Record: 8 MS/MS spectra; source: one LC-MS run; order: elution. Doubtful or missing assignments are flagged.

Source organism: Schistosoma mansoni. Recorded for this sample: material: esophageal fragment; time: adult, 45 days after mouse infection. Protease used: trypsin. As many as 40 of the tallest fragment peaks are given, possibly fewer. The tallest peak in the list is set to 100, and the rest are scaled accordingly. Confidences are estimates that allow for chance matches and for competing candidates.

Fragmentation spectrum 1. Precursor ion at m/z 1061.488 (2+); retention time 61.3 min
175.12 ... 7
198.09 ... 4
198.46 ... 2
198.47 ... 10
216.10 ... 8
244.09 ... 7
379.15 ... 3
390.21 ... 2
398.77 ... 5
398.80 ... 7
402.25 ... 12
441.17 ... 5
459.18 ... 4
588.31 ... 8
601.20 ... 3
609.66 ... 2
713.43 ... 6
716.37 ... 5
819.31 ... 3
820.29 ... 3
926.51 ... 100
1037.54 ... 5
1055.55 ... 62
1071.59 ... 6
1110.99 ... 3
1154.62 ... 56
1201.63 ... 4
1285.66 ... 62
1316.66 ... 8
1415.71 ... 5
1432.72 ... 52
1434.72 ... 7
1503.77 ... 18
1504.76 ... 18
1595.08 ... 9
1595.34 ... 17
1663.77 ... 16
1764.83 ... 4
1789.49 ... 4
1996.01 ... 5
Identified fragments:
m/z 175.12: y1
m/z 402.25: y4
m/z 588.31: y6
m/z 716.37: y7
m/z 926.51: y9
m/z 1055.55: y10
m/z 1154.62: y11
m/z 1285.66: y12
m/z 1432.72: y13
m/z 1503.77: y14
m/z 1764.83: y16
m/z 244.09: b2
m/z 459.18: b4
m/z 1037.54: y10-18
m/z 1415.71: y13-17
m/z 441.17: b4-18
m/z 601.20: b5-18
m/z 819.31: b7-18
m/z 820.29: b7-17
m/z 216.10: a2
m/z 379.15: int. C[Carbamidomethyl]AF
First choice: N[Deamidated]QNTC[Carbamidomethyl]AFMVEPIQGEAGVR, likely, 65%; else NQ[Deamidated]NTC[Carbamidomethyl]AFMVEPIQGEAGVR, unlikely, 30%
Localization is not certain.

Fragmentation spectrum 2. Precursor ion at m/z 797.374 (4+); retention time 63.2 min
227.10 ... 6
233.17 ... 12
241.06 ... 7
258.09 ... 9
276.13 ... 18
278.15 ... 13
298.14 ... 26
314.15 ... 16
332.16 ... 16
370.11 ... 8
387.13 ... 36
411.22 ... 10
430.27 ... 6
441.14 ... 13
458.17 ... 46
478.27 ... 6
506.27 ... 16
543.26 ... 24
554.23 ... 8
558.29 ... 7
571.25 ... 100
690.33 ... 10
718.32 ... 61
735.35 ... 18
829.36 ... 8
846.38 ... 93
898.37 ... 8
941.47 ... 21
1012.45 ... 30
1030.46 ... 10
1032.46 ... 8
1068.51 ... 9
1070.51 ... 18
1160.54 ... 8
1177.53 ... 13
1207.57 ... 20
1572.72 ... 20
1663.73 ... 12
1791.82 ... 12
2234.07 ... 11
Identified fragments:
m/z 278.15: y2
m/z 478.27: y4
m/z 258.09: b2
m/z 387.13: b3
m/z 458.17: b4
m/z 571.25: b5
m/z 718.32: b6
m/z 846.38: b7
m/z 1030.46: b9
m/z 1177.53: b10
m/z 1068.51: y9-18
m/z 829.36: b7-17
m/z 1012.45: b9-18
m/z 543.26: a5
m/z 690.33: a6
m/z 227.10: int. PE
m/z 276.13: int. FQ
m/z 298.14: int. PEA
m/z 314.15: int. PSF-18
m/z 332.16: int. PSF
m/z 411.22: int. PEAL
m/z 558.29: int. PEALF
First choice: C[Carbamidomethyl]PEALFQPSFLGMEAS[Formyl]GIHETTYNSIMK, unlikely, 30%; else anything else, likely, 70%

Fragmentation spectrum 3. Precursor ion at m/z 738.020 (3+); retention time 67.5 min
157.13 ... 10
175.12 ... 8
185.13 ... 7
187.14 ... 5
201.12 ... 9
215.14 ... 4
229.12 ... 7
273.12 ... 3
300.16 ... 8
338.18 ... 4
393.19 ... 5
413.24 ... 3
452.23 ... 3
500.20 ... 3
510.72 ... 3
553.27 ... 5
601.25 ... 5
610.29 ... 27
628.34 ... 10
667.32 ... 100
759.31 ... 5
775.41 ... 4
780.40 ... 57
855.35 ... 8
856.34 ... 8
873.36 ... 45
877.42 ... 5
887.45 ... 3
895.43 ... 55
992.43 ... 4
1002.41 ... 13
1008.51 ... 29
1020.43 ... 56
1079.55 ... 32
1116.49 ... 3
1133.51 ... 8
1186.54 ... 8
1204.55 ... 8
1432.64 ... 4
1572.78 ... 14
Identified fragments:
m/z 175.12: y1
m/z 338.18: y2
m/z 452.23: y3
m/z 553.27: y4
m/z 610.29: y5
m/z 667.32: y6
m/z 780.40: y7
m/z 895.43: y8
m/z 1008.51: y9
m/z 1079.55: y10
m/z 601.25: b6
m/z 759.31: b8
m/z 873.36: b9
m/z 1020.43: b10
m/z 1133.51: b11
m/z 1204.55: b12
m/z 877.42: y8-18
m/z 855.35: b9-18
m/z 1002.41: b10-18
m/z 1116.49: b11-17
m/z 1186.54: b12-18
m/z 992.43: a10
m/z 157.13: int. LA-28
m/z 185.13: int. LA
m/z 201.12: int. LD-28
m/z 229.12: int. LD
m/z 273.12: int. TGN
m/z 300.16: int. ALD
m/z 413.24: int. LALD
m/z 500.20: int. PN[Deamidated]GTE
First choice: TPN[Deamidated]GTETGNFLALDLGGTNYR, probable, 90%

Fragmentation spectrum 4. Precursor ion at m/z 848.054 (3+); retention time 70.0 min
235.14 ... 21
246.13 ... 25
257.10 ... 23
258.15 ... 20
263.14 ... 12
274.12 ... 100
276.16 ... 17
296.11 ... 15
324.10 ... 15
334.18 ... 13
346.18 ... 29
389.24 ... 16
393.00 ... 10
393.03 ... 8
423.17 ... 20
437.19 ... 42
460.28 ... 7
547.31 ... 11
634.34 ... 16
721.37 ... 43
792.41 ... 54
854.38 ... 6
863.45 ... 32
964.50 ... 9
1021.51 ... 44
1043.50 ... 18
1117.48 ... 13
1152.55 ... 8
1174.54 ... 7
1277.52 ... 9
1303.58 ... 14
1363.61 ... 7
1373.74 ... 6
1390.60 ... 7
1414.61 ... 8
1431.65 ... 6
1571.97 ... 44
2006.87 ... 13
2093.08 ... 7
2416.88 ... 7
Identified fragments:
m/z 276.16: y2
m/z 389.24: y3
m/z 460.28: y4
m/z 547.31: y5
m/z 634.34: y6
m/z 721.37: y7
m/z 792.41: y8
m/z 863.45: y9
m/z 964.50: y10
m/z 1021.51: y11
m/z 1152.55: y12
m/z 1303.58: y13
m/z 1431.65: y14
m/z 854.38: y16^2
m/z 274.12: b2
m/z 437.19: b3
m/z 1390.60: b11
m/z 258.15: y2-18
m/z 1414.61: y14-17
m/z 246.13: a2
m/z 235.14: int. YV-28
m/z 263.14: int. YV
m/z 296.11: int. C[Carbamidomethyl]Y-28
m/z 324.10: int. C[Carbamidomethyl]Y
m/z 334.18: int. YVA
m/z 423.17: int. C[Carbamidomethyl]YV
First choice: LC[Carbamidomethyl]YVALDFEQEMGTAASSSALEK and a sodium ion in place of a proton (+21.982 Da), position not fixed by the fragments, probable, 90%

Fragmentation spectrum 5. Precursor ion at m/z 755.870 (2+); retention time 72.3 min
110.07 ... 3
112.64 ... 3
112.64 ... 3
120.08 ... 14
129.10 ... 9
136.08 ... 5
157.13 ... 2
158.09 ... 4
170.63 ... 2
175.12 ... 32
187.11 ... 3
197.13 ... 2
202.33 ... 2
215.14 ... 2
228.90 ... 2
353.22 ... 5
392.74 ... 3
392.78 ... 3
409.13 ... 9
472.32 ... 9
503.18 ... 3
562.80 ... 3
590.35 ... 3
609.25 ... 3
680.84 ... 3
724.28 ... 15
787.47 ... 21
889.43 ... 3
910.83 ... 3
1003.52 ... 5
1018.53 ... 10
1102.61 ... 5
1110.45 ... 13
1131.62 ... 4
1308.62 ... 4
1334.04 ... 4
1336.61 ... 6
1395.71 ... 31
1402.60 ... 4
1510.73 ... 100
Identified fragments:
m/z 175.12: y1
m/z 472.32: y4
m/z 787.47: y7
m/z 1102.61: y10
m/z 1395.71: y13
m/z 409.13: b4
m/z 609.25: b6
m/z 724.28: b7
m/z 1110.45: b11
m/z 1336.61: b13
m/z 158.09: y1-17
m/z 187.11: a2
m/z 1308.62: a13
m/z 1510.73: prec
First choice: DVGDSLDSVEALIR with a sodium ion in place of a proton (+21.982 Da) (unlocalised), probable, 90%

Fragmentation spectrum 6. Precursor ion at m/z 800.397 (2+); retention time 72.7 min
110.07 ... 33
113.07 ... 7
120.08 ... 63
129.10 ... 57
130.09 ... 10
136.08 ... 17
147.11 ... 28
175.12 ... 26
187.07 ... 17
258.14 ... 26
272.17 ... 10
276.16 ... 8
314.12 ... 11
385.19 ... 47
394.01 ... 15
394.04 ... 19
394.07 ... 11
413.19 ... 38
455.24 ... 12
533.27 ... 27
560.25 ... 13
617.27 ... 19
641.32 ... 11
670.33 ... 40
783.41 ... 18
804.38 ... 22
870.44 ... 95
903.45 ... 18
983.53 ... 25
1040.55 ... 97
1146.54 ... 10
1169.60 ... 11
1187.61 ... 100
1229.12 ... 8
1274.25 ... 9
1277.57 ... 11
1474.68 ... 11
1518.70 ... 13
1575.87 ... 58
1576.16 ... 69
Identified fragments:
m/z 175.12: y1
m/z 533.27: y4
m/z 670.33: y5
m/z 783.41: y6
m/z 870.44: y7
m/z 983.53: y8
m/z 1040.55: y9
m/z 1187.61: y10
m/z 314.12: b3
m/z 413.19: b4
m/z 560.25: b5
m/z 617.27: b6
m/z 1169.60: y10-18
m/z 385.19: a4
m/z 258.14: int. GLS
m/z 110.07: imm(H)
m/z 120.08: imm(F)
First choice: C[Pyro-carbamidomethyl]LGVFGLSLHTQER, likely, 70%; else anything else, unlikely, 30%

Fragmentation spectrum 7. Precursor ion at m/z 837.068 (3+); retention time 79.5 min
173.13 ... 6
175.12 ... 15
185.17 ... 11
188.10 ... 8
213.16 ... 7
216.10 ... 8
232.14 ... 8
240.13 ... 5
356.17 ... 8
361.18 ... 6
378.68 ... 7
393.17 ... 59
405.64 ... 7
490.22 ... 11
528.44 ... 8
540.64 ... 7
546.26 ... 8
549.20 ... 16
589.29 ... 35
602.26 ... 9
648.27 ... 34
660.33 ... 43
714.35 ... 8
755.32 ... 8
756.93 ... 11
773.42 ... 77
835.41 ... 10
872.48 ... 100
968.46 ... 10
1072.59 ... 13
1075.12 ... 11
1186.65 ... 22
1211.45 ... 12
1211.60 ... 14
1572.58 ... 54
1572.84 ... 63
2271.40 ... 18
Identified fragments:
m/z 175.12: y1
m/z 232.14: y2
m/z 361.18: y3
m/z 490.22: y4
m/z 589.29: y5
m/z 660.33: y6
m/z 773.42: y7
m/z 872.48: y8
m/z 1072.59: y10
m/z 1186.65: y11
m/z 216.10: b2
m/z 549.20: b5
m/z 648.27: b6
m/z 188.10: a2
m/z 185.17: int. VL-28
m/z 213.16: int. VL
First choice: [Carbamidomethyl]-SAADM[Oxidation]VLADDNFNSIVLAVEEGR, likely, 75%; else anything else, unlikely, 25%

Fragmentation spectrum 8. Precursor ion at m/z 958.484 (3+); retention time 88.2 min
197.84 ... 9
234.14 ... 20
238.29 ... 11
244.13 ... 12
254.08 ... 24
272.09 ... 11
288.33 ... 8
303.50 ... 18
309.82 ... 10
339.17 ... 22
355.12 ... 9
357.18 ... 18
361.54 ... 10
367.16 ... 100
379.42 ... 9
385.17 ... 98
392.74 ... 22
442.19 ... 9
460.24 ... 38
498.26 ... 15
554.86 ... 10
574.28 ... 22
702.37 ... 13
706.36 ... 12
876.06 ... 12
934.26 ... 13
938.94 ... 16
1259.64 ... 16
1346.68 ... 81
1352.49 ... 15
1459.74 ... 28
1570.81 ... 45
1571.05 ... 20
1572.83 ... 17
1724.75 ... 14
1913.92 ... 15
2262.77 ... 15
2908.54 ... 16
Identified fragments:
m/z 234.14: y2
m/z 460.24: y4
m/z 574.28: y5
m/z 702.37: y6
m/z 1259.64: y11
m/z 1346.68: y12
m/z 1459.74: y13
m/z 1572.83: y14
m/z 272.09: b3
m/z 385.17: b4
m/z 498.26: b5
m/z 254.08: b3-18
m/z 367.16: b4-18
m/z 357.18: a4
First choice: SN[Ammonia-loss]SIISATEAAC[Carbamidomethyl]LLLSVDETIKNPESK, possible, 40%; else anything else, possible, 60%